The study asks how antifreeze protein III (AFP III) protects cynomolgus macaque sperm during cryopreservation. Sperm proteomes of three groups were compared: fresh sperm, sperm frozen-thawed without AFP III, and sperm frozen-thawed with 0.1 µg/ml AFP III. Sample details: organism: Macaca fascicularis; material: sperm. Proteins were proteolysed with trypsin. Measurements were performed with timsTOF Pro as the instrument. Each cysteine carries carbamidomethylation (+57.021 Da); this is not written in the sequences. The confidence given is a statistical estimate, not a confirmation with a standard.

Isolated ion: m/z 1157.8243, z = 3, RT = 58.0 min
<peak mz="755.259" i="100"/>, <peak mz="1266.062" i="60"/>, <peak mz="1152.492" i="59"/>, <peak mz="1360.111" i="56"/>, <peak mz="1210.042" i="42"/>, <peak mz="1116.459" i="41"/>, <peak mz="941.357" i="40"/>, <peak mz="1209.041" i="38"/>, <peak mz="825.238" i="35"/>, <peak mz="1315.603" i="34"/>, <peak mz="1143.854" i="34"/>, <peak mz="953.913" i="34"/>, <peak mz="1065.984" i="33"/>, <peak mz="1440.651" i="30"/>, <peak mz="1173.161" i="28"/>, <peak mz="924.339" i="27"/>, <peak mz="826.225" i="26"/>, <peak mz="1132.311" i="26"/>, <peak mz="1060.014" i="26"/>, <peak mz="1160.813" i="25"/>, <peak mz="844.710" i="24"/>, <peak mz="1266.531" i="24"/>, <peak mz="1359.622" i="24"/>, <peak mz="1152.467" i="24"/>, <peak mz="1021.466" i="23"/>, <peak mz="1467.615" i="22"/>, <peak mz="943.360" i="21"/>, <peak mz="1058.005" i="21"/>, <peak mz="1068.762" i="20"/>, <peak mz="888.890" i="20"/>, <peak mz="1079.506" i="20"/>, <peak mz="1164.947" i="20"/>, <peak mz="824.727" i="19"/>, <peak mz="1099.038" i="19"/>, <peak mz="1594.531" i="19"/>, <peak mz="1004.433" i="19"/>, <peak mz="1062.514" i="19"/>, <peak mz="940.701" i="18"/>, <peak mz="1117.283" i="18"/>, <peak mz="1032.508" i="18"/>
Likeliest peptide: SCESQYSVNPELATMSYFHPSEGVSDTSFSK, low, 60%; alternatively none of these, low, 40%
Fragment assignments: y22 2+ (1209.041); y23 2+ (1266.062); y24 2+ (1315.603); y26 2+ (1440.651); b6 (755.259); b8 (941.357); b10 (1152.467); b19 2+ (1116.459); y13-H2O (1359.622); b8-NH3 (924.339)